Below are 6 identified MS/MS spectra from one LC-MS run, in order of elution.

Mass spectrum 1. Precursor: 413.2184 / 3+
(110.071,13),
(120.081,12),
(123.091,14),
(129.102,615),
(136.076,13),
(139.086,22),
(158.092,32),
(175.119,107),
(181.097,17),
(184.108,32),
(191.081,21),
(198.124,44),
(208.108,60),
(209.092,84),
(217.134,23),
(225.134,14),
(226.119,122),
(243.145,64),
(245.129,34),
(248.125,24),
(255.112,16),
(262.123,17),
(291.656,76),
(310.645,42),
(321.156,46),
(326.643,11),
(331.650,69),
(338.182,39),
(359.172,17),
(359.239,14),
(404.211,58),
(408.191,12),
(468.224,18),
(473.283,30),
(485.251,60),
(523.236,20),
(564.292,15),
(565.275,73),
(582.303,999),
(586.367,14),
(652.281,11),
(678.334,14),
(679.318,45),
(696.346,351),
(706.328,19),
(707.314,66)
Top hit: DNRHELNALR, highly likely, 90%
Backbone bonds with an ion: 5 of 9 | Organism: Dehalobacter restrictus | Observed mass: 1236.633 Da
Assignments:
(110.071,13) (imm. H),
(120.081,12) (unknown),
(123.091,14) (unknown),
(129.102,615) (unknown),
(136.076,13) (unknown),
(139.086,22) (unknown),
(158.092,32) (y1-NH3),
(175.119,107) (y1),
(181.097,17) (unknown),
(184.108,32) (unknown),
(191.081,21) (unknown),
(198.124,44) (unknown),
(208.108,60) (unknown),
(209.092,84) (unknown),
(217.134,23) (unknown),
(225.134,14) (unknown),
(226.119,122) (unknown),
(243.145,64) (unknown),
(245.129,34) (unknown),
(248.125,24) (unknown),
(255.112,16) (unknown),
(262.123,17) (b4++),
(291.656,76) (unknown),
(310.645,42) (unknown),
(321.156,46) (unknown),
(326.643,11) (b5++),
(331.650,69) (unknown),
(338.182,39) (unknown),
(359.172,17) (unknown),
(359.239,14) (y3),
(404.211,58) (unknown),
(408.191,12) (unknown),
(468.224,18) (unknown),
(473.283,30) (y4),
(485.251,60) (unknown),
(523.236,20) (b4),
(564.292,15) (unknown),
(565.275,73) (unknown),
(582.303,999) (unknown),
(586.367,14) (y5),
(652.281,11) (b5),
(678.334,14) (unknown),
(679.318,45) (unknown),
(696.346,351) (unknown),
(706.328,19) (unknown),
(707.314,66) (unknown)

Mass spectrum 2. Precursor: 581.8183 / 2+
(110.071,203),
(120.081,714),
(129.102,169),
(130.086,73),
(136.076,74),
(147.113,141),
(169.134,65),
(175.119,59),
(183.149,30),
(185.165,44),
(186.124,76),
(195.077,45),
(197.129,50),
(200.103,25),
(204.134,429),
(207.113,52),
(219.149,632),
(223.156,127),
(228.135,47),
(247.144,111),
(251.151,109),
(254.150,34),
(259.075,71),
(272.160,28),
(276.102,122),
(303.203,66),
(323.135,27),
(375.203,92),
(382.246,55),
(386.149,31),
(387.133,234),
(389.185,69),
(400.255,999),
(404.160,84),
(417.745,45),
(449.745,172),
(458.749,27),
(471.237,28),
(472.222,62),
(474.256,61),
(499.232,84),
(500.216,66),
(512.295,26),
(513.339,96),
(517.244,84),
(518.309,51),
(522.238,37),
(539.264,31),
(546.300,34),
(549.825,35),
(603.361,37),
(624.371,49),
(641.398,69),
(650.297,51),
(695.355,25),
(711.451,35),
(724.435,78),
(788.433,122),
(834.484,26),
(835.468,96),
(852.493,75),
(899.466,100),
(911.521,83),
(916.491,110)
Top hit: FVQM[Oxidation]QIPVGK, almost certain, 99%
Backbone bonds with an ion: 8 of 9 | Organism: Dehalobacter restrictus | Observed mass: 1161.622 Da
Assignments:
(110.071,203) (unknown),
(120.081,714) (imm. F),
(129.102,169) (y1-H2O),
(130.086,73) (y1-NH3),
(136.076,74) (unknown),
(147.113,141) (y1),
(169.134,65) (internal-PV-CO),
(175.119,59) (unknown),
(183.149,30) (unknown),
(185.165,44) (unknown),
(186.124,76) (y2-H2O),
(195.077,45) (unknown),
(197.129,50) (internal-PV),
(200.103,25) (unknown),
(204.134,429) (y2),
(207.113,52) (unknown),
(219.149,632) (a2),
(223.156,127) (unknown),
(228.135,47) (internal-VQ),
(247.144,111) (b2),
(251.151,109) (unknown),
(254.150,34) (internal-PVG),
(259.075,71) (unknown),
(272.160,28) (unknown),
(276.102,122) (internal-QM[Oxidation]),
(303.203,66) (y3),
(323.135,27) (unknown),
(375.203,92) (b3),
(382.246,55) (y4-H2O),
(386.149,31) (unknown),
(387.133,234) (unknown),
(389.185,69) (internal-M[Oxidation]QI),
(400.255,999) (y4),
(404.160,84) (internal-QM[Oxidation]Q),
(417.745,45) (unknown),
(449.745,172) (unknown),
(458.749,27) (y8++),
(471.237,28) (unknown),
(472.222,62) (unknown),
(474.256,61) (unknown),
(499.232,84) (unknown),
(500.216,66) (unknown),
(512.295,26) (unknown),
(513.339,96) (y5),
(517.244,84) (internal-QM[Oxidation]QI),
(518.309,51) (unknown),
(522.238,37) (b4),
(539.264,31) (unknown),
(546.300,34) (unknown),
(549.825,35) (unknown),
(603.361,37) (unknown),
(624.371,49) (y6-NH3),
(641.398,69) (y6),
(650.297,51) (b5),
(695.355,25) (unknown),
(711.451,35) (unknown),
(724.435,78) (y7-CH4SO),
(788.433,122) (y7),
(834.484,26) (unknown),
(835.468,96) (unknown),
(852.493,75) (y8-CH4SO),
(899.466,100) (y8-NH3),
(911.521,83) (unknown),
(916.491,110) (y8)

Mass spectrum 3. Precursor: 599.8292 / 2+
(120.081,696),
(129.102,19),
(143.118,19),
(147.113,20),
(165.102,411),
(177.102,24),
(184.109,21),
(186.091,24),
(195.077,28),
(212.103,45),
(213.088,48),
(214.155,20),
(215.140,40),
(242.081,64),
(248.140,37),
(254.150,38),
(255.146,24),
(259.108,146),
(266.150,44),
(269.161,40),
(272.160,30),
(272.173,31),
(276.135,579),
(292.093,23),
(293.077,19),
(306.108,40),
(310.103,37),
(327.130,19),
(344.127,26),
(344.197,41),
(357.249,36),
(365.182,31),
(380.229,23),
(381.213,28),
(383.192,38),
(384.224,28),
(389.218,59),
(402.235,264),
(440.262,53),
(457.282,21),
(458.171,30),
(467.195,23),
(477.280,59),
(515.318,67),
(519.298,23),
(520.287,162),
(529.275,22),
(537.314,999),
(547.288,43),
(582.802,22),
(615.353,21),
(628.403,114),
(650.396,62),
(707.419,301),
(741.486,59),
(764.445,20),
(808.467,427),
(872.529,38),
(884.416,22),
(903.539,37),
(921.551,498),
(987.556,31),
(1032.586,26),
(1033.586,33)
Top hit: NPDMIILPGTK, highly likely, 90%
Backbone bonds with an ion: 7 of 10 | Organism: Dehalobacter restrictus | Observed mass: 1197.644 Da
Assignments:
(120.081,696) (unknown),
(129.102,19) (y1-H2O),
(143.118,19) (unknown),
(147.113,20) (y1),
(165.102,411) (unknown),
(177.102,24) (unknown),
(184.109,21) (a2),
(186.091,24) (unknown),
(195.077,28) (b2-NH3),
(212.103,45) (b2),
(213.088,48) (unknown),
(214.155,20) (unknown),
(215.140,40) (unknown),
(242.081,64) (unknown),
(248.140,37) (unknown),
(254.150,38) (unknown),
(255.146,24) (unknown),
(259.108,146) (unknown),
(266.150,44) (unknown),
(269.161,40) (unknown),
(272.160,30) (unknown),
(272.173,31) (unknown),
(276.135,579) (unknown),
(292.093,23) (unknown),
(293.077,19) (unknown),
(306.108,40) (unknown),
(310.103,37) (b3-NH3),
(327.130,19) (b3),
(344.127,26) (unknown),
(344.197,41) (unknown),
(357.249,36) (unknown),
(365.182,31) (unknown),
(380.229,23) (unknown),
(381.213,28) (unknown),
(383.192,38) (unknown),
(384.224,28) (y4-H2O),
(389.218,59) (unknown),
(402.235,264) (y4),
(440.262,53) (unknown),
(457.282,21) (unknown),
(458.171,30) (b4),
(467.195,23) (unknown),
(477.280,59) (unknown),
(515.318,67) (y5),
(519.298,23) (unknown),
(520.287,162) (unknown),
(529.275,22) (unknown),
(537.314,999) (unknown),
(547.288,43) (unknown),
(582.802,22) (unknown),
(615.353,21) (unknown),
(628.403,114) (y6),
(650.396,62) (unknown),
(707.419,301) (unknown),
(741.486,59) (y7),
(764.445,20) (unknown),
(808.467,427) (unknown),
(872.529,38) (y8),
(884.416,22) (unknown),
(903.539,37) (unknown),
(921.551,498) (unknown),
(987.556,31) (y9),
(1032.586,26) (unknown),
(1033.586,33) (unknown)
Likely interfering peptide: FQLTGIPPAPR, 2+, precursor 598.84. Ions: y2 at 272.17, b2 at 276.14, b3 at 389.22, y4 at 440.26, y5 at 537.31, b5 at 547.29, y6 at 650.40, y7 at 707.42, y8 at 808.47, y9 at 921.55

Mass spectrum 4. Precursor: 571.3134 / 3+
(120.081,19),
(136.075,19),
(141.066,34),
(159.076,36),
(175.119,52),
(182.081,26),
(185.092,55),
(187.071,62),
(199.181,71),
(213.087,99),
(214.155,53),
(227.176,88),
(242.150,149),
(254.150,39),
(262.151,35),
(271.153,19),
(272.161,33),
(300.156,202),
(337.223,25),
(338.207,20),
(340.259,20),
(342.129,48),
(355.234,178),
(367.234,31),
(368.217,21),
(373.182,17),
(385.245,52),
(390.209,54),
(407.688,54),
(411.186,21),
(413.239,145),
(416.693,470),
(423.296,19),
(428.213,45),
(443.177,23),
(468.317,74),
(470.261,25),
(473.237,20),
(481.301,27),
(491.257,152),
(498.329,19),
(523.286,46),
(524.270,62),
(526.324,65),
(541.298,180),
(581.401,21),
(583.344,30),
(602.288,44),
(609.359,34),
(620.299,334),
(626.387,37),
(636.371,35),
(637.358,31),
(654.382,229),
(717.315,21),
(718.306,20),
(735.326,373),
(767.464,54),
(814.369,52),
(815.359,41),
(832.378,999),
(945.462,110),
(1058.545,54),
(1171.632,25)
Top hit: ADLIQILLPDETQSR, almost certain, 99%
Backbone bonds with an ion: 13 of 14 | Organism: Dehalobacter restrictus | Observed mass: 1710.918 Da
Assignments:
(120.081,19) (unknown),
(136.075,19) (unknown),
(141.066,34) (unknown),
(159.076,36) (a2),
(175.119,52) (y1),
(182.081,26) (unknown),
(185.092,55) (internal-PD-CO),
(187.071,62) (b2),
(199.181,71) (internal-LI-CO),
(213.087,99) (internal-PD),
(214.155,53) (internal-IQ-CO),
(227.176,88) (internal-LI),
(242.150,149) (internal-IQ),
(254.150,39) (unknown),
(262.151,35) (y2),
(271.153,19) (unknown),
(272.161,33) (a3),
(300.156,202) (b3),
(337.223,25) (unknown),
(338.207,20) (unknown),
(340.259,20) (internal-ILL),
(342.129,48) (internal-PDE),
(355.234,178) (internal-LIQ),
(367.234,31) (unknown),
(368.217,21) (unknown),
(373.182,17) (y3-NH3),
(385.245,52) (a4),
(390.209,54) (y3),
(407.688,54) (y7-H2O++),
(411.186,21) (unknown),
(413.239,145) (b4),
(416.693,470) (y7++),
(423.296,19) (unknown),
(428.213,45) (unknown),
(443.177,23) (internal-PDET),
(468.317,74) (internal-LIQI),
(470.261,25) (internal-DLIQ),
(473.237,20) (y8++),
(481.301,27) (unknown),
(491.257,152) (y4),
(498.329,19) (unknown),
(523.286,46) (b5-H2O),
(524.270,62) (b5-NH3),
(526.324,65) (unknown),
(541.298,180) (b5),
(581.401,21) (unknown),
(583.344,30) (unknown),
(602.288,44) (y5-H2O),
(609.359,34) (unknown),
(620.299,334) (y5),
(626.387,37) (a6),
(636.371,35) (b6-H2O),
(637.358,31) (b6-NH3),
(654.382,229) (b6),
(717.315,21) (y6-H2O),
(718.306,20) (y6-NH3),
(735.326,373) (y6),
(767.464,54) (b7),
(814.369,52) (y7-H2O),
(815.359,41) (y7-NH3),
(832.378,999) (y7),
(945.462,110) (y8),
(1058.545,54) (y9),
(1171.632,25) (y10)

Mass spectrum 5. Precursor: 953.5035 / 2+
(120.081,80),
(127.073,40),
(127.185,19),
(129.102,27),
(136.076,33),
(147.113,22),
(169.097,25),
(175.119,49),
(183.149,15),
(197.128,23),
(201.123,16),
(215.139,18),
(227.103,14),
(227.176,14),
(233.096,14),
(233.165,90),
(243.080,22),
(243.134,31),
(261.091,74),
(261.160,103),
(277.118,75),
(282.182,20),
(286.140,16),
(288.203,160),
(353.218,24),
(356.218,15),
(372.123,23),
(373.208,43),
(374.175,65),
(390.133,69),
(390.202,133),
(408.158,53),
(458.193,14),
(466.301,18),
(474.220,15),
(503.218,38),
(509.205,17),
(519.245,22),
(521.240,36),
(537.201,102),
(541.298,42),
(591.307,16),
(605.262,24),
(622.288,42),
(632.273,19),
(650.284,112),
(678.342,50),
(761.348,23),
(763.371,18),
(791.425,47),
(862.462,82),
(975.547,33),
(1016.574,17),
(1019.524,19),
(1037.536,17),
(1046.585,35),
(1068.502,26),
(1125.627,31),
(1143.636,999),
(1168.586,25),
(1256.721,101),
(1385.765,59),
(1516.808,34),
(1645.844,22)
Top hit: IFEMEIPALAISSTDIR, almost certain, 99%
Backbone bonds with an ion: 13 of 16 | Organism: Dehalobacter restrictus | Observed mass: 1904.992 Da
Assignments:
(120.081,80) (imm. F),
(127.073,40) (unknown),
(127.185,19) (unknown),
(129.102,27) (unknown),
(136.076,33) (unknown),
(147.113,22) (unknown),
(169.097,25) (internal-PA),
(175.119,49) (y1),
(183.149,15) (unknown),
(197.128,23) (unknown),
(201.123,16) (internal-IS),
(215.139,18) (internal-EI-CO),
(227.103,14) (unknown),
(227.176,14) (unknown),
(233.096,14) (internal-EM-CO),
(233.165,90) (a2),
(243.080,22) (internal-EM-H2O),
(243.134,31) (internal-EI),
(261.091,74) (internal-EM),
(261.160,103) (b2),
(277.118,75) (internal-FE),
(282.182,20) (internal-IPA),
(286.140,16) (unknown),
(288.203,160) (y2),
(353.218,24) (internal-PALA),
(356.218,15) (unknown),
(372.123,23) (internal-EME-H2O),
(373.208,43) (unknown),
(374.175,65) (internal-MEI),
(390.133,69) (internal-EME),
(390.202,133) (b3),
(408.158,53) (internal-FEM),
(458.193,14) (unknown),
(466.301,18) (internal-PALAI),
(474.220,15) (unknown),
(503.218,38) (internal-EMEI),
(509.205,17) (unknown),
(519.245,22) (unknown),
(521.240,36) (b4),
(537.201,102) (internal-FEME),
(541.298,42) (unknown),
(591.307,16) (y5),
(605.262,24) (unknown),
(622.288,42) (a5),
(632.273,19) (b5-H2O),
(650.284,112) (b5),
(678.342,50) (y6),
(761.348,23) (unknown),
(763.371,18) (b6),
(791.425,47) (y7),
(862.462,82) (y8),
(975.547,33) (y9),
(1016.574,17) (unknown),
(1019.524,19) (unknown),
(1037.536,17) (unknown),
(1046.585,35) (y10),
(1068.502,26) (unknown),
(1125.627,31) (y11-H2O),
(1143.636,999) (y11),
(1168.586,25) (unknown),
(1256.721,101) (y12),
(1385.765,59) (y13),
(1516.808,34) (y14),
(1645.844,22) (y15)

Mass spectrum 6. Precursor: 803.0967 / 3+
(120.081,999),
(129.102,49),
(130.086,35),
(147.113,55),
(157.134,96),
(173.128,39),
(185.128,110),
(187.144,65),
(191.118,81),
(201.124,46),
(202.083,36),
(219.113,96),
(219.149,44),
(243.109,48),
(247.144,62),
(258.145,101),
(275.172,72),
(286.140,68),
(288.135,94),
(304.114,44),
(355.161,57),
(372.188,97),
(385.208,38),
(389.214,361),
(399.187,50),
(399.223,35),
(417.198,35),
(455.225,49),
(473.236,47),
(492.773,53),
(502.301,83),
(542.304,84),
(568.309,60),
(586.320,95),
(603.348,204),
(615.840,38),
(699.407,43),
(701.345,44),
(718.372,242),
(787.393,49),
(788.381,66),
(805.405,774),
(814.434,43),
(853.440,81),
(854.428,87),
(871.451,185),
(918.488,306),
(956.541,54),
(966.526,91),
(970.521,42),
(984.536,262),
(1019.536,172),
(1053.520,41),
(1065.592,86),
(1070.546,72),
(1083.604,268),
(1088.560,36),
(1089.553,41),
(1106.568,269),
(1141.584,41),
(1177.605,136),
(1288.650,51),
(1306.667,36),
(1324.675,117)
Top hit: LASNSLLDGLVFASTISDTINQK, almost certain, 99%
Backbone bonds with an ion: 19 of 22 | Organism: Dehalobacter restrictus | Observed mass: 2406.268 Da
Assignments:
(120.081,999) (imm. F),
(129.102,49) (y1-H2O),
(130.086,35) (y1-NH3),
(147.113,55) (y1),
(157.134,96) (a2),
(173.128,39) (internal-SL-CO),
(185.128,110) (b2),
(187.144,65) (unknown),
(191.118,81) (internal-FA-CO),
(201.124,46) (internal-SL),
(202.083,36) (internal-SN),
(219.113,96) (internal-FA),
(219.149,44) (internal-VF-CO),
(243.109,48) (internal-NQ),
(247.144,62) (internal-VF),
(258.145,101) (y2-NH3),
(275.172,72) (y2),
(286.140,68) (internal-LDG),
(288.135,94) (unknown),
(304.114,44) (internal-SDT),
(355.161,57) (unknown),
(372.188,97) (y3-NH3),
(385.208,38) (internal-DGLV),
(389.214,361) (y3),
(399.187,50) (unknown),
(399.223,35) (internal-LLDG),
(417.198,35) (internal-TISD),
(455.225,49) (b5-H2O),
(473.236,47) (b5),
(492.773,53) (unknown),
(502.301,83) (y4),
(542.304,84) (unknown),
(568.309,60) (b6-H2O),
(586.320,95) (b6),
(603.348,204) (y5),
(615.840,38) (unknown),
(699.407,43) (b7),
(701.345,44) (y6-NH3),
(718.372,242) (y6),
(787.393,49) (y7-H2O),
(788.381,66) (y7-NH3),
(805.405,774) (y7),
(814.434,43) (b8),
(853.440,81) (b9-H2O),
(854.428,87) (b9-NH3),
(871.451,185) (b9),
(918.488,306) (y8),
(956.541,54) (a10),
(966.526,91) (b10-H2O),
(970.521,42) (unknown),
(984.536,262) (b10),
(1019.536,172) (y9),
(1053.520,41) (unknown),
(1065.592,86) (b11-H2O),
(1070.546,72) (unknown),
(1083.604,268) (b11),
(1088.560,36) (y10-H2O),
(1089.553,41) (unknown),
(1106.568,269) (y10),
(1141.584,41) (unknown),
(1177.605,136) (y11),
(1288.650,51) (unknown),
(1306.667,36) (y12-H2O),
(1324.675,117) (y12)

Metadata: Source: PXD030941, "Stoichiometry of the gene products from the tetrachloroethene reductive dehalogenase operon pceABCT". The sample comes from Dehalobacter restrictus. Protease for the digest: trypsin. Measured on Orbitrap Exploris 480 (HCD).